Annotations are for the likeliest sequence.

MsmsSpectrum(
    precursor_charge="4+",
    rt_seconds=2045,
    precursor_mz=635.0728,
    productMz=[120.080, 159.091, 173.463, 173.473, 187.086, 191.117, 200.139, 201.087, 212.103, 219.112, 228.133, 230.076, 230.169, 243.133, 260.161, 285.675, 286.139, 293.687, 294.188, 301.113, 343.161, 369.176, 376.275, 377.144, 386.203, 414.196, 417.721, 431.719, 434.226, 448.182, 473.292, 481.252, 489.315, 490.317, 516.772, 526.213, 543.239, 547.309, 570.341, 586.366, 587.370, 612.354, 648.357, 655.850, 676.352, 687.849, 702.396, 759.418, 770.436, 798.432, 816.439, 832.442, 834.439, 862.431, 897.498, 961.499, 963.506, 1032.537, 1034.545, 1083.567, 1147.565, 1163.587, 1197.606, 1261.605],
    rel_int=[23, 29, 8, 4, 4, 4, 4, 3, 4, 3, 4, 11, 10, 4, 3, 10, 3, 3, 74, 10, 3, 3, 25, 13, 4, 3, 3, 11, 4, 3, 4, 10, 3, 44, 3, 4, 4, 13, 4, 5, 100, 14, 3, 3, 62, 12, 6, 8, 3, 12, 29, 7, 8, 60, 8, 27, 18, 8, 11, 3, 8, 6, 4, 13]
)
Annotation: 376.275 [y1], 490.317 [y2], 587.370 [y3], 294.188 [y3(2+)], 702.396 [y4], 759.418 [y5], 816.439 [y6], 963.506 [y7], 1034.545 [y8], 1163.587 [y9], 434.226 [b2], 547.309 [b3], 676.352 [b4], 862.431 [b5], 961.499 [b6], 1032.537 [b7], 1147.565 [b8], 1261.605 [b9], 473.292 [y2-17], 570.341 [y3-17], 285.675 [y3-17(2+)], 798.432 [y6-18], 612.354 [b4-64], 897.498 [b6-64], 1083.567 [b8-64], 1197.606 [b9-64], 648.357 [a4], 834.439 [a5], 191.117 [int. AF-28], 200.139 [int. NI-28], 201.087 [int. EA], 212.103 [int. PN], 219.112 [int. AF], 228.133 [int. NI], 230.076 [int. DN], 243.133 [int. LE], 286.139 [int. VAD], 301.113 [int. ADN], 343.161 [int. DNI], 377.144 [int. FGGD], 414.196 [int. ADNI], 120.080 [Imm-F], 159.091 [Imm-W], 230.169 [intact tag]
Ranked matches:
#1 [TMT6plex]-M[Oxidation]GLEWVADNIEAFGGDPNK[TMT6plex]	0.99
Modifications: a TMT 6/10/11-plex tag on the N-terminus, oxidation on M1 and a TMT 6/10/11-plex tag on K19 | Error: -2.1 ppm | Matched intensity: 88% | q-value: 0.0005 | From protein: Carboxylic ester hydrolase (CTHT_0020750, G0S3E7) | Position in protein: 214-232

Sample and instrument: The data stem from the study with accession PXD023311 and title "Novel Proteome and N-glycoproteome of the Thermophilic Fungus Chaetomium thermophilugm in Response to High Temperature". Derived from Thermochaetoides thermophila. Sample details: strain: CGMCC 3.17990; material: mycelium; medium: CCM medium; time: 3 days growth; temperature: 30, 50 and 55 °C mixed in one TMT set; fraction: 16. Proteolysis: trypsin. Fragmentation: HCD; instrument: Q Exactive Plus.